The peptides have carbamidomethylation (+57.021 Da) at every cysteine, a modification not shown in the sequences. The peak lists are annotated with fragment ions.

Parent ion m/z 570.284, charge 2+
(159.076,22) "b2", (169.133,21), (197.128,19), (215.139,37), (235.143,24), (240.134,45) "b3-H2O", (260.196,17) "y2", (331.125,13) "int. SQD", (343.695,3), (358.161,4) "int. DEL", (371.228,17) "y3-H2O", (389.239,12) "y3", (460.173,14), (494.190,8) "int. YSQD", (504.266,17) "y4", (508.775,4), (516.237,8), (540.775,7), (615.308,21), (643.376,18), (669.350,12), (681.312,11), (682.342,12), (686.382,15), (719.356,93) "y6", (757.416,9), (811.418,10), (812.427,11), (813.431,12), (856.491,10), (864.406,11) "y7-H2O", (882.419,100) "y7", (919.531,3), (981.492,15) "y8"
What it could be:
- ASVYSQDELK [very high, 99%]
Molecular formula: C49H78N12O19
Theoretical neutral mass: 1138.5506 Da
Share of listed intensity explained: 57%
Bonds covered: 6 of 9
Protein match: EGF-like domain-containing protein (LOC106606371, A0A1S3S0Q1)
Residues: 133-142
Protein's organism: Salmo salar
Precursor neutral mass: 1138.553 Da
Cleavage: one end was not made by the enzyme
Order not fixed by the main ion series: A1-S2, S5-Q6, L9-K10

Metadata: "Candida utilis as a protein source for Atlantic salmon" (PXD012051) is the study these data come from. Sampled organism(s): Salmo salar. Experimental condition: material: blood plasma. Proteolysis was carried out with trypsin. MS/MS acquired on Q Exactive.